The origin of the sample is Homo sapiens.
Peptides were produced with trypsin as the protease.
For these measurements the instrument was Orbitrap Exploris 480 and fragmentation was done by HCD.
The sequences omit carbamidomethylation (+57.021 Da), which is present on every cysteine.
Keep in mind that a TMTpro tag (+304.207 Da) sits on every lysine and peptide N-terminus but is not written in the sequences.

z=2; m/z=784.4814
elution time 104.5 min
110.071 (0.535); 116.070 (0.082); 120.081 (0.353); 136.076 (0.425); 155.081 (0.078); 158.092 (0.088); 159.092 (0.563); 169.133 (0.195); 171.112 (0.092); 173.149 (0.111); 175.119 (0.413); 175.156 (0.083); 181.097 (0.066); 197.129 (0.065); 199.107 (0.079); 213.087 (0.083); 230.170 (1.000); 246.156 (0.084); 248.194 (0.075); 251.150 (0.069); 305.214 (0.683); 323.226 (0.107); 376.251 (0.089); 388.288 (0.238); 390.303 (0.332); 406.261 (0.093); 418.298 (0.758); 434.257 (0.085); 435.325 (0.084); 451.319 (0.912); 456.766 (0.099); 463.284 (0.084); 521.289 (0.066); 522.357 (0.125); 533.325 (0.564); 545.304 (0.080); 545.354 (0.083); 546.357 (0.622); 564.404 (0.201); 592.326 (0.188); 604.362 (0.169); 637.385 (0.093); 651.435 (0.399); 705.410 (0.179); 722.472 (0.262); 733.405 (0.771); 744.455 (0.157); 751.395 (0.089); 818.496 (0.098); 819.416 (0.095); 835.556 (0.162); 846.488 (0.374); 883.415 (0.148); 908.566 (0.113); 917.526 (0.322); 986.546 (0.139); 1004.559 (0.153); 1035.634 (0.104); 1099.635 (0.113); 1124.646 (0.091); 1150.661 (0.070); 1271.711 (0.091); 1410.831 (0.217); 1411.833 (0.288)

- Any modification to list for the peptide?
  No modifications to list.

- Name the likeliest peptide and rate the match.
  IDAEIASLK (prob. 0.99)

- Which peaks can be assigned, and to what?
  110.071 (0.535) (none); 116.070 (0.082) (none); 120.081 (0.353) (none); 136.076 (0.425) (none); 155.081 (0.078) (none); 158.092 (0.088) (none); 159.092 (0.563) (none); 169.133 (0.195) (none); 171.112 (0.092) (none); 173.149 (0.111) (none); 175.119 (0.413) (none); 175.156 (0.083) (none); 181.097 (0.066) (none); 197.129 (0.065) (none); 199.107 (0.079) (none); 213.087 (0.083) (none); 230.170 (1.000) (none); 246.156 (0.084) (none); 248.194 (0.075) (none); 251.150 (0.069) (none); 305.214 (0.683) (cleaved tag); 323.226 (0.107) (none); 376.251 (0.089) (none); 388.288 (0.238) (none); 390.303 (0.332) (a1+); 406.261 (0.093) (none); 418.298 (0.758) (b1+); 434.257 (0.085) (none); 435.325 (0.084) (none); 451.319 (0.912) (y1+); 456.766 (0.099) (none); 463.284 (0.084) (none); 521.289 (0.066) (none); 522.357 (0.125) (none); 533.325 (0.564) (b2+); 545.304 (0.080) (none); 545.354 (0.083) (none); 546.357 (0.622) (none); 564.404 (0.201) (y2+); 592.326 (0.188) (none); 604.362 (0.169) (b3+); 637.385 (0.093) (none); 651.435 (0.399) (y3+); 705.410 (0.179) (a4+); 722.472 (0.262) (y4+); 733.405 (0.771) (b4+); 744.455 (0.157) (none); 751.395 (0.089) (none); 818.496 (0.098) (a5+); 819.416 (0.095) (none); 835.556 (0.162) (y5+); 846.488 (0.374) (b5+); 883.415 (0.148) (none); 908.566 (0.113) (none); 917.526 (0.322) (b6+); 986.546 (0.139) (b7-H2O+); 1004.559 (0.153) (b7+); 1035.634 (0.104) (y7+); 1099.635 (0.113) (b8-H2O+); 1124.646 (0.091) (none); 1150.661 (0.070) (y8+); 1271.711 (0.091) (none); 1410.831 (0.217) (none); 1411.833 (0.288) (none)
Probable co-eluting peptide: TGEM[+15.9949]SGPVFTDSGIHIILR (3+), giving y1+ 175.119, b2+ 463.284, b3+ 592.326, b6+ 883.415, y8+ 908.566, y10+ 1124.646, y11+ 1271.711